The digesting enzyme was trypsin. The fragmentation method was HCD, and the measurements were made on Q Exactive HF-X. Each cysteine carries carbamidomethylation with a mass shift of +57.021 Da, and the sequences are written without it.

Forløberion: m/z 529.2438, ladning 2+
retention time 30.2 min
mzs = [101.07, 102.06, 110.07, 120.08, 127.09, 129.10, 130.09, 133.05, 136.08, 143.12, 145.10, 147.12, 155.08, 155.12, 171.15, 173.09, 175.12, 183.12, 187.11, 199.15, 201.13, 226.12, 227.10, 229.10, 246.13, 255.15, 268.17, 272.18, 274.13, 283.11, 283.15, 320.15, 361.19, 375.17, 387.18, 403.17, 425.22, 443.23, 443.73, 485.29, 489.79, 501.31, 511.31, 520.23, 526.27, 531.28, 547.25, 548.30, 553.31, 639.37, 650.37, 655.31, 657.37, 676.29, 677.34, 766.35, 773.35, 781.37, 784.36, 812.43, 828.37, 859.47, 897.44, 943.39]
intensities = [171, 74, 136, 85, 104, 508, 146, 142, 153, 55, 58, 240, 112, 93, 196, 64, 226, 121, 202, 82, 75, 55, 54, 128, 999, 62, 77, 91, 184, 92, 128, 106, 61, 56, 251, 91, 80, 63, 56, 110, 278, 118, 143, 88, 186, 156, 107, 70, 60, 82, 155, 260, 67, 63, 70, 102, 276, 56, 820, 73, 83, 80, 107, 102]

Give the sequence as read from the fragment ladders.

The precursor is at m/z 529.2438, its charge is 2+, and its neutral mass is 1056.473 Da.

y-ion ladder, read starting at the C-terminus, from H2O plus a proton (19.018):
y1 175.12: +156.10 = R
y3 425.22: +250.10 = maybe S + Y; order not shown
y4 526.27: +101.05 = T
y5 655.31: +129.04 = E
y6 784.36: +129.05 = E
y7 897.44: +113.08 = L/I
How far from the last y ion to MH+? 160.04 = C(+57.02)

b ladder as read from the N-terminus, with a proton (1.007) as the base:
b2 274.13: +273.12 = maybe C(+57.02) + L/I, or S + W; order not shown
b3 403.17: +129.04 = E

Putting the steps together: CLEET[gap 250.10]R. This is not a full sequence. Mass does not tell L from I, so L stands for either.

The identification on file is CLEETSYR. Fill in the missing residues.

250.10 = SY (calculated 250.095)
Its calculated mass is 1056.455 Da, and the precursor gives 1056.473.

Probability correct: 99%
Peaks accounted for:
a2 246.13
y6 784.36
y5 655.31
y1 175.12
y4 526.27
b2 274.13
Y immonium 136.08
a1 133.05
y7 897.44
y6-H2O 766.35
b3 403.17
y3 425.22
E immonium 102.06
a3 375.17